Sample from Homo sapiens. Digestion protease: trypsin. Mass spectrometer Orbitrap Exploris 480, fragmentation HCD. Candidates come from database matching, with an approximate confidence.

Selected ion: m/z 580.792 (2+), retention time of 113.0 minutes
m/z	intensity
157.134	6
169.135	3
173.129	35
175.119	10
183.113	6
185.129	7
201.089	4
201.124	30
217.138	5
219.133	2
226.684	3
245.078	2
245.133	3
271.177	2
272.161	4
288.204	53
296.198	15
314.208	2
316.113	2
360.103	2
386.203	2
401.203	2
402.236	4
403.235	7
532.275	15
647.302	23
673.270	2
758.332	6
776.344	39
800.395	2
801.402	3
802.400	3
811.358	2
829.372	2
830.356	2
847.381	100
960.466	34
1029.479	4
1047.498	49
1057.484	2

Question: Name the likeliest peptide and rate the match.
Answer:
1. LSLEEMPWR, probability 0.99

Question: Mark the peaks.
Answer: y1 +R at 175.119; y6 at 847.381; y7 +L at 960.466; y8 +S at 1047.498; b2 +LS at 201.124; b3 +L at 314.208; b7 at 800.395; y6-H2O at 829.372; y6-NH3 at 830.356; y8-H2O at 1029.479; b2-H2O at 183.113; b3-H2O at 296.198; a2 at 173.129

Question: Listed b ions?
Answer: b2, b3 and b7.

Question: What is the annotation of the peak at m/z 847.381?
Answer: The peak at m/z 847.381 belongs to y6, i.e. the last 6 residues (EEMPWR), charge 1+.

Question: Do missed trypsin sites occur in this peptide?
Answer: None.